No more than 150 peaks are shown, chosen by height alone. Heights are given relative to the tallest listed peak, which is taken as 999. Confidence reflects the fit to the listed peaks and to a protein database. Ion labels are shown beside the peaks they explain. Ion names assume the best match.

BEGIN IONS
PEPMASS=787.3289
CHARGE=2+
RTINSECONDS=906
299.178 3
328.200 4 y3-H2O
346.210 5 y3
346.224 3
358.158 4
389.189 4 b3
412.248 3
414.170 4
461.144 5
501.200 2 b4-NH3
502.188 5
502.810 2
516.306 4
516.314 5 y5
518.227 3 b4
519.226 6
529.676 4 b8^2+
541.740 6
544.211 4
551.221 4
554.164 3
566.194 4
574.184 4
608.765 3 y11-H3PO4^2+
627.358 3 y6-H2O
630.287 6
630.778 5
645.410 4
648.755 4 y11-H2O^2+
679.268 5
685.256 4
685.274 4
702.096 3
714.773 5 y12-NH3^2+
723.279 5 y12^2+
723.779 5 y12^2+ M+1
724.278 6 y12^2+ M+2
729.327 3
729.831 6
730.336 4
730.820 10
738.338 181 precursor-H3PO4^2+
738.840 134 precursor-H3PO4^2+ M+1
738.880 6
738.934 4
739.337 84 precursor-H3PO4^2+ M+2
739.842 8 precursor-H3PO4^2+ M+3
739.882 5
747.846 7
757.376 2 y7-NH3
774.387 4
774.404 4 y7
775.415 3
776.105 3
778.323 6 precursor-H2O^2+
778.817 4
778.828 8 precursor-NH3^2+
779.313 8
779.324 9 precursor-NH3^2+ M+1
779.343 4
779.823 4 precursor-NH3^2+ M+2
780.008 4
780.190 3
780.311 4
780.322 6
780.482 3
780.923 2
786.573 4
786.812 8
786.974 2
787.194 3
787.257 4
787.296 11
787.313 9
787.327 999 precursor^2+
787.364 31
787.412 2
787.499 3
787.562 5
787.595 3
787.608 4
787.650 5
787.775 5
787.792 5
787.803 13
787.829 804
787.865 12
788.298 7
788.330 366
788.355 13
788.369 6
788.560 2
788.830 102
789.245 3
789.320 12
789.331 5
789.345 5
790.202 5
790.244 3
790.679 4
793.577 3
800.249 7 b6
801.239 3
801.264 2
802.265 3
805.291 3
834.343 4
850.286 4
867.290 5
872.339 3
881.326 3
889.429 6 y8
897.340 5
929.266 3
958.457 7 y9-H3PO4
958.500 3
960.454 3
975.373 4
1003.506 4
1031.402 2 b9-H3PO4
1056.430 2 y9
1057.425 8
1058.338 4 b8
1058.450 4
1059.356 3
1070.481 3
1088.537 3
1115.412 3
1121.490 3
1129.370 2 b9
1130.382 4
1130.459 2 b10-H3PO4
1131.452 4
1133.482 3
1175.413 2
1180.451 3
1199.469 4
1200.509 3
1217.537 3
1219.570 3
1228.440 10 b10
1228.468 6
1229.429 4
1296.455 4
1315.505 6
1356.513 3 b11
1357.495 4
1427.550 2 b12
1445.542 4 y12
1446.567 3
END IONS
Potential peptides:
- KMEES(ph)DEEAVQAK - 99%
Mods: phosphorylation on S5
Mass error: +3.4 ppm
Intensity explained: 46%
Bonds covered: 10 of 12
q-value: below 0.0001
Organism: Homo sapiens
Stretches of unproven order: M2-E3

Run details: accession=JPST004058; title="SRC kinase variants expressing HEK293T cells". Species of origin: Homo sapiens. Sample details: strain: HEK293T; material: cell lysate; extract: TiO2 phosphopeptide enrichment. Proteolytic enzyme: trypsin.